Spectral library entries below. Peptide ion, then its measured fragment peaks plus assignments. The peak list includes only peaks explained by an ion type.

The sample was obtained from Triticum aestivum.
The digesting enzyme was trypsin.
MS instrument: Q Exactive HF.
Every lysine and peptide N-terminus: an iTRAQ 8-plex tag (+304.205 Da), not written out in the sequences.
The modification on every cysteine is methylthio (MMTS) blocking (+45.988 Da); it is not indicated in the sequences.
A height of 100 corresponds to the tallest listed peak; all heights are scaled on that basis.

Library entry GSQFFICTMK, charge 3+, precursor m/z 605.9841
[101.071]=4.09 imm Q
[104.053]=7.09 imm M
[223.056]=3.99 CT-CO internal
[233.164]=7.00 FI-CO internal
[251.052]=3.75 CT internal
[261.159]=4.13 FI internal
[305.211]=7.83 intact tag
[362.230]=10.87 b1+
[431.252]=7.23 b2-H2O+
[449.263]=4.38 b2+
[451.314]=54.46 y1+
[549.323]=9.80 a3+
[559.311]=10.63 b3-H2O+
[577.320]=88.37 b3+
[582.354]=25.09 y2+
[683.403]=15.61 y3+
[696.394]=23.48 a4+
[724.389]=100.00 b4+
[832.397]=25.81 y4+
[843.462]=18.49 a5+
[871.456]=58.40 b5+
[945.477]=6.10 y5+
[984.533]=12.84 b6+
[1133.536]=5.37 b7+
Chance of being right: 99%

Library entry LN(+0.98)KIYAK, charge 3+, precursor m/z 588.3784
[136.075]=41.88 imm Y
[305.209]=43.70 intact tag
[390.297]=15.54 a1+
[418.292]=58.61 b1+
[451.314]=74.84 y1+
[483.311]=41.57 b3++
[522.351]=49.19 y2+
[533.319]=100.00 b2+
[539.854]=32.89 b4++
[615.901]=39.93 y5++
[621.386]=18.08 b5++
[656.902]=17.09 b6++
[661.414]=20.66 N(+0.98)KI internal
[673.413]=19.79 y6++
[685.414]=53.77 y3+
[798.495]=20.54 y4+
Chance of being right: 99%

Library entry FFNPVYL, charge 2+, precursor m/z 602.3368
[132.101]=3.60 y1+
[136.075]=77.25 imm Y
[169.133]=18.05 PV-CO internal
[197.128]=4.44 PV internal
[262.118]=9.11 FN internal
[295.164]=19.20 y2+
[424.279]=6.50 a1+
[452.274]=39.33 b1+
[571.348]=6.70 a2+
[599.342]=23.05 b2+
[685.391]=5.89 a3+
[713.385]=100.00 b3+
[810.437]=9.57 b4+
[881.506]=6.90 a5+
[909.504]=10.00 b5+
Chance of being right: 99%